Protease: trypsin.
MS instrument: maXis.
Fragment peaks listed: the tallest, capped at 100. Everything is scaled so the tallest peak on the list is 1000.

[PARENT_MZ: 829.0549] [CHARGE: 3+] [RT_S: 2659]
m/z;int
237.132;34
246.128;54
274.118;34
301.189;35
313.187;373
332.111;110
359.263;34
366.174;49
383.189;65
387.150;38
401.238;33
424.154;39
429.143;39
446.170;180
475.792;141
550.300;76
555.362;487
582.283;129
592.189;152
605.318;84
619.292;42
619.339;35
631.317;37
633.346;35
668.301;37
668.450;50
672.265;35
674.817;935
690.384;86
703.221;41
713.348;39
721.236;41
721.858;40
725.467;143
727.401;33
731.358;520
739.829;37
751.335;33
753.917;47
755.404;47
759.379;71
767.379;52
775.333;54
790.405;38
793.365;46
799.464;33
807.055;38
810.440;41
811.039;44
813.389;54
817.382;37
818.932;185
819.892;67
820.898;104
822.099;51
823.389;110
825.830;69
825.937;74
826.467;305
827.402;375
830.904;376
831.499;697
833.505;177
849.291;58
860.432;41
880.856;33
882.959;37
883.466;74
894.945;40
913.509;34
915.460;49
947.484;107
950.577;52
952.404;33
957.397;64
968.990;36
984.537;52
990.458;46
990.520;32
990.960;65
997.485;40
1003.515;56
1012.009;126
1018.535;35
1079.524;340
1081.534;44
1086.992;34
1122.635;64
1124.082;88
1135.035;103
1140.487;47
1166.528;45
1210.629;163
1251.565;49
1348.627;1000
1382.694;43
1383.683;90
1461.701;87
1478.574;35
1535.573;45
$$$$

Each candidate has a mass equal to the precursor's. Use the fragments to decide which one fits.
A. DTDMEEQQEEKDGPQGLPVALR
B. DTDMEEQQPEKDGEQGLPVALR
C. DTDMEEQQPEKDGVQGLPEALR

(A)

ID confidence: confident, 99%
Peaks accounted for:
| m/z | ion |
|---|---|
| 555.362 | y5+ |
| 668.450 | y6+ |
| 725.467 | y7+ |
| 950.577 | y9+ |
| 475.792 | y9++ |
| 1122.635 | y11+ |
| 690.384 | y13++ |
| 818.932 | y15++ |
| 882.959 | y16++ |
| 947.484 | y17++ |
| 1012.009 | y18++ |
| 1135.035 | y20++ |
| 332.111 | b3+ |
| 592.189 | b5+ |
| 721.236 | b6+ |
| 849.291 | b7+ |
| 1478.574 | b12+ |
| 1535.573 | b13+ |
| 880.856 | b15++ |
| 703.221 | b6-H2O+ |
| 957.397 | b17-NH3++ |
| 823.389 | parent-NH3+++ |
| 387.150 | EEQ internal |
| 883.466 | y16++ isotope |